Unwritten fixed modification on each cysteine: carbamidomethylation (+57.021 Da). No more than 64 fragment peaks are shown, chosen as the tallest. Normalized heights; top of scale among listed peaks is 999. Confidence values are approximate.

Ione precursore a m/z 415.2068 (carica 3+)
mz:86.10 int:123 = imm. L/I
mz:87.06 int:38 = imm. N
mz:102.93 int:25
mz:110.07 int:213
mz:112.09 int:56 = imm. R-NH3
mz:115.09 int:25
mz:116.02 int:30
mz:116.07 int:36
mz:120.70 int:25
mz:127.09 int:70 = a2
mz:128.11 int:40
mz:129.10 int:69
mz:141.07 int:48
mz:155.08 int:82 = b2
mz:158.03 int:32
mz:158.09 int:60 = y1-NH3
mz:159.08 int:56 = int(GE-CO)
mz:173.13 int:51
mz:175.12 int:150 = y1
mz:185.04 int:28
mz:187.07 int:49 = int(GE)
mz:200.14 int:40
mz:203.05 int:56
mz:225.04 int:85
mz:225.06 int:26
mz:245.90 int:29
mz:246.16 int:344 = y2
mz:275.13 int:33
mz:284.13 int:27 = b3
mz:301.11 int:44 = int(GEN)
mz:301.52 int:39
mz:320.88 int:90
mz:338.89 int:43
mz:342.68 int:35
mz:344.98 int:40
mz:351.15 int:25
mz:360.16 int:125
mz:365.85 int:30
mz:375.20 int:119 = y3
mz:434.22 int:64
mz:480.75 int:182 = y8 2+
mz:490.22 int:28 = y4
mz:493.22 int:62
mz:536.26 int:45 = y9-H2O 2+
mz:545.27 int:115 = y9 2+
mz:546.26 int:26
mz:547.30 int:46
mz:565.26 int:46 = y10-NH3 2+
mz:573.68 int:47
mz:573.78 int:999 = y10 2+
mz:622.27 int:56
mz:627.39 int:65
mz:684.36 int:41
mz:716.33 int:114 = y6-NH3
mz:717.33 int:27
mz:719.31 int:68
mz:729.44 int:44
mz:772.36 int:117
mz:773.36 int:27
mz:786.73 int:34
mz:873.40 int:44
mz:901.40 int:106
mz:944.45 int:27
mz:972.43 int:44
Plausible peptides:
1. PGENLSRDEAR 0.99
Mods: none
Calculated mass: 1242.5953 Da
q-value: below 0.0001
Protein match: Aminopeptidase N (pepN, A0ABY6I5E3)
Organism: Streptomyces peucetius
Measured neutral mass: 1242.599 Da

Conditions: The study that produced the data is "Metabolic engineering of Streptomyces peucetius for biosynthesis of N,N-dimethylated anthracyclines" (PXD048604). The biological source of the sample is Streptomyces peucetius subsp. caesius. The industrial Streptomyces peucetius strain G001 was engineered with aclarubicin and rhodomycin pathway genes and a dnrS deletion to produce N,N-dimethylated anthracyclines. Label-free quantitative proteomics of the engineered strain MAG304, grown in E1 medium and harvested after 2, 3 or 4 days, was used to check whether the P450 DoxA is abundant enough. The peptides result from digestion with trypsin. Data were collected with HCD fragmentation on Q Exactive HF.